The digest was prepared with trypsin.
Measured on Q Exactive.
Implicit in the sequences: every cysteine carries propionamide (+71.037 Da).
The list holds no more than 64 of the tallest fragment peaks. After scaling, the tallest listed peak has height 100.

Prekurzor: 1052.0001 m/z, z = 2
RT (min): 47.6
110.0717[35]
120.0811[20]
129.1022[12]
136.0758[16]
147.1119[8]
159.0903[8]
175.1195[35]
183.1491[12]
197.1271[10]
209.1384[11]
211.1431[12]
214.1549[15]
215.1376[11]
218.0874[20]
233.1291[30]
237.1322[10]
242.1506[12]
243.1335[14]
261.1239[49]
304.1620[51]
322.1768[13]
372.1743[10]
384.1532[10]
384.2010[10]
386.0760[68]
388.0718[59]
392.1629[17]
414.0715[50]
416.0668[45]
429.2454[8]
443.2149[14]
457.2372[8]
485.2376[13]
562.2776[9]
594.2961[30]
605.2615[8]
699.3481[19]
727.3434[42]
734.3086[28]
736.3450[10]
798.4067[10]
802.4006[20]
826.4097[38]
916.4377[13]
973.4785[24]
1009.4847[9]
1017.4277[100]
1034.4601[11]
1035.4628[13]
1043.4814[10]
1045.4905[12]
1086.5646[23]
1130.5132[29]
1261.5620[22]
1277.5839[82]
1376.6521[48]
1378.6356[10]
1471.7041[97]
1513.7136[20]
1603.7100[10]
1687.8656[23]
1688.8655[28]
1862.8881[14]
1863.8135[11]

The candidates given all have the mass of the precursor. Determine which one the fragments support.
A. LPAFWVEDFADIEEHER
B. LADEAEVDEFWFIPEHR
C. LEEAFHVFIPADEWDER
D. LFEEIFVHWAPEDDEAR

C

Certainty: 0.99
Peak annotations:
  175.1195 y1
  304.1620 y2
  734.3086 y5
  1017.4277 y8
  1130.5132 y9
  1277.5839 y10
  1376.6521 y11
  1513.7136 y12
  243.1335 b2
  372.1743 b3
  443.2149 b4
  727.3434 b6
  826.4097 b7
  973.4785 b8
  1086.5646 b9
  215.1376 a2
  699.3481 a6
  1043.4814 parent-NH3(2+)
  183.1491 internal IP-CO
  211.1431 internal IP
  384.2010 internal FHV
  110.0717 immonium H
  120.0811 immonium F
  159.0903 immonium W